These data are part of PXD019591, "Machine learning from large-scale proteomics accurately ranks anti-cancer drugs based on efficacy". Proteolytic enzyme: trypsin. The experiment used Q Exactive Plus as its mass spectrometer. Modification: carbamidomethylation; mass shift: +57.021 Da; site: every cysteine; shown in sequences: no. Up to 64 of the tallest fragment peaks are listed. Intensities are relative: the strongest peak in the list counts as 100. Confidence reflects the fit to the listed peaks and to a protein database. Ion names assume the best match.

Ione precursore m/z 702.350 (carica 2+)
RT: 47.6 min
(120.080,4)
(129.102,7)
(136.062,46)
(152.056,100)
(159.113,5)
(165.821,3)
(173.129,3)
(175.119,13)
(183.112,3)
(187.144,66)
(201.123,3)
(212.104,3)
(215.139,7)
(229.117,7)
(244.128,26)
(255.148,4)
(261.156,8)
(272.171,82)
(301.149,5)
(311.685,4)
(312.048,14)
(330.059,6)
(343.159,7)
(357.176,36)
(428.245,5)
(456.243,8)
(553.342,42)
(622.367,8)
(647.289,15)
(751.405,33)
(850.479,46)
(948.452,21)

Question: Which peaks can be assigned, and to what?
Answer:
175.119	y1
201.123	a2
229.117	b2
255.148	y2-NH3
272.171	y2
311.685	y6-H3PO4^2
343.159	int(DQV)
357.176	b3
456.243	b4
553.342	y5
622.367	y6-H3PO4
751.405	y7-H3PO4
850.479	y8-H3PO4
948.452	y8

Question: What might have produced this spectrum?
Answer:
1. LDQVVES[Phospho]PAIPR (confidence 0.99)

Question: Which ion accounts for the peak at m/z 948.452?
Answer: That peak, m/z 948.452, is y8: the last 8 residues (VESPAIPR), charge 1+.

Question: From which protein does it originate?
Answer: Ankyrin-1 (ANK1, P16157), residues 850 to 861.

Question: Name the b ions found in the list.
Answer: b2, b3 and b4.

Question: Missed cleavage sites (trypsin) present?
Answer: No site was missed.